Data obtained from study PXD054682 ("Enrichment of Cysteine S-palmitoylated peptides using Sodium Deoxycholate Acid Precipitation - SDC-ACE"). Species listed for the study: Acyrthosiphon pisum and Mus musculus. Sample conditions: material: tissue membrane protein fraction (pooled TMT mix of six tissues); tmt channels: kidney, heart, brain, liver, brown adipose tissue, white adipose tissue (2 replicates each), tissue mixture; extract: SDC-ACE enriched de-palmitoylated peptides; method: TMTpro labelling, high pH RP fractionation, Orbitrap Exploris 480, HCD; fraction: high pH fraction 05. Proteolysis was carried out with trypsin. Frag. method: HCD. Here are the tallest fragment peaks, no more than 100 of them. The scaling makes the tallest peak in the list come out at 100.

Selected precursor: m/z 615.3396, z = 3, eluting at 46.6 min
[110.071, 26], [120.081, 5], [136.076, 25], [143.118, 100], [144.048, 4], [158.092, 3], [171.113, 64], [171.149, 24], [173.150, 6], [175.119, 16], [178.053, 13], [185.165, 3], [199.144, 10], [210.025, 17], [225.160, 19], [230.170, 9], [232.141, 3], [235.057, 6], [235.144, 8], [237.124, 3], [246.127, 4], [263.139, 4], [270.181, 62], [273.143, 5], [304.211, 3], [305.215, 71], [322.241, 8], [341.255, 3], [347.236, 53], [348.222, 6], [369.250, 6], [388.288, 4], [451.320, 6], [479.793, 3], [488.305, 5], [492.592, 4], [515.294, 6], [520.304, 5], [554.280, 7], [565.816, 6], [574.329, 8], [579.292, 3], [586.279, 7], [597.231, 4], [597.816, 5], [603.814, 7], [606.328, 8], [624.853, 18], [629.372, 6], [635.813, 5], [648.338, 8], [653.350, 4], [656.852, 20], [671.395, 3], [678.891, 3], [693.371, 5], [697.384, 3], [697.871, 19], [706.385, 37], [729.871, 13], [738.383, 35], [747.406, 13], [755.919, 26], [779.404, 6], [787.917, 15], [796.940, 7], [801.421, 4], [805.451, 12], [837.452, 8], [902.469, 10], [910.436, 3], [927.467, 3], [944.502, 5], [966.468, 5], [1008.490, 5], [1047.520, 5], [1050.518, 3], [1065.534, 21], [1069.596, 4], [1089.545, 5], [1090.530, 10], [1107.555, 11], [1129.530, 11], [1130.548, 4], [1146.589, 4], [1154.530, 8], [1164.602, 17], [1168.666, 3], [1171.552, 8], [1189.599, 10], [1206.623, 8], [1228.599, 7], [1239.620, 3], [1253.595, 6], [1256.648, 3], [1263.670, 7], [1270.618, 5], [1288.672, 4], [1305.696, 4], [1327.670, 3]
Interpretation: [TMTpro]-GIVVYTGDRTVM[Oxidation]GR 90%
Modifications: a TMTpro tag on the N-terminus and oxidation on M12
Mass error: +1.3 ppm
Intensity explained: 20%
Backbone bonds with an ion: 6 of 13
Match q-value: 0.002
Protein: Sodium/potassium-transporting ATPase subunit alpha-1 (Atp1a1, Q8VDN2)
Residues: 256-269
Organism: Mus musculus
Neutral mass: 1842.997 Da
Fragment ions:
  175.119 y1 +R
  232.141 y2 +G
  579.292 y5 +TVM[Oxidation]
  1008.490 y9
  1171.552 y10 +Y
  586.279 y10^2
  1270.618 y11 +V
  635.813 y11^2
  158.092 y1-NH3
  515.294 y5-CH4SO
  671.395 y6-CH4SO
  1107.555 y10-CH4SO
  1154.530 y10-NH3
  554.280 y10-CH4SO^2
  1206.623 y11-CH4SO
  1253.595 y11-NH3
  603.814 y11-CH4SO^2
  1305.696 y12-CH4SO
  624.853 b9-NH3^2
  136.076 immonium Y
  305.215 whole tag